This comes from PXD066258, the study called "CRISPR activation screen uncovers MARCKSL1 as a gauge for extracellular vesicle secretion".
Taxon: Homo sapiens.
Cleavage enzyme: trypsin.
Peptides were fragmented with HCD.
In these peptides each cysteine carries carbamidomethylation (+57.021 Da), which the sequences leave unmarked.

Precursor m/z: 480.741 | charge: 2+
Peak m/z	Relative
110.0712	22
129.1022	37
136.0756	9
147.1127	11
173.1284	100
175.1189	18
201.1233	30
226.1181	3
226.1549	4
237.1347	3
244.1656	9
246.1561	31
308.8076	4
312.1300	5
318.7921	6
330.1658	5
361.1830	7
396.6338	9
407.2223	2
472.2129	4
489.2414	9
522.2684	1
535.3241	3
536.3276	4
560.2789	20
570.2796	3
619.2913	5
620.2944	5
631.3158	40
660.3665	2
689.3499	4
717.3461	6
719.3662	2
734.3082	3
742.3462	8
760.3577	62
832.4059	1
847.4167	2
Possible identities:
1. SLEAAQDAR | very high
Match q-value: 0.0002 | Precursor neutral mass: 959.467 Da | Stretches of unproven order: S1-L2
Explained peaks: 173.1284 is a2, 175.1189 is y1, 201.1233 is b2, 246.1561 is y2, 330.1658 is b3, 361.1830 is y3, 472.2129 is y4-NH3, 489.2414 is y4, 560.2789 is y5, 631.3158 is y6, 742.3462 is y7-H2O, 760.3577 is y7